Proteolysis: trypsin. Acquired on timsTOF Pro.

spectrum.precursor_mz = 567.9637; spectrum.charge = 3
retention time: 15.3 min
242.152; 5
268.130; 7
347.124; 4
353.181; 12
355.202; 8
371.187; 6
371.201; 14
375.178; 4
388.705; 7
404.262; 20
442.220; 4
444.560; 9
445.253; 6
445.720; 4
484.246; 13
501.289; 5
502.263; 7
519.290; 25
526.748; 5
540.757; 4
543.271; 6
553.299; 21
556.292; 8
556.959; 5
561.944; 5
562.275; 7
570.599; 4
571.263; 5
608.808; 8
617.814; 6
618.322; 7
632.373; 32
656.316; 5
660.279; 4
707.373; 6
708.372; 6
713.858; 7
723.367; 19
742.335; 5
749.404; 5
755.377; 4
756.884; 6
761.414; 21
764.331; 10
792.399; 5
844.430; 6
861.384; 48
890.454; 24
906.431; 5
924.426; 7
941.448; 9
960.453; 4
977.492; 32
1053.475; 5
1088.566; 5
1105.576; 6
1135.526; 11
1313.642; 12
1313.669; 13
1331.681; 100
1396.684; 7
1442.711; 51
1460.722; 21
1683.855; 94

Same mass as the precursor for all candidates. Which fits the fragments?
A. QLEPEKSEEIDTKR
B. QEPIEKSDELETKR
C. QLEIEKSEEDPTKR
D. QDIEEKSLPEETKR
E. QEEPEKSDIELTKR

Answer: A, QLEPEKSEEIDTKR. The counts of b and y ions that match are 14 for A, 6 for B, 5 for C, 1 for D and 1 for E.

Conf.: high
Marked peaks: b(2) = 242.152, b(3)-H2O = 353.181, b(3) = 371.187, y(3) = 404.262, y(4)-NH3 = 502.263, y(4) = 519.290, b(9)-H2O++ = 526.748, y(9)++ = 553.299, precursor-NH3+++ = 562.275, y(10)-H2O++ = 608.808, y(10)++ = 617.814, y(5) = 632.373, b(6)-H2O = 707.373, b(13)-H2O++ = 755.377, y(6) = 761.414, y(7) = 890.454, b(8)-NH3 = 924.426, b(8) = 941.448, y(8)-NH3 = 960.453, y(8) = 977.492, b(9)-NH3 = 1053.475, y(9)-NH3 = 1088.566, y(9) = 1105.576, y(11)-H2O = 1313.669, y(11) = 1331.681, y(12)-H2O = 1442.711, y(12) = 1460.722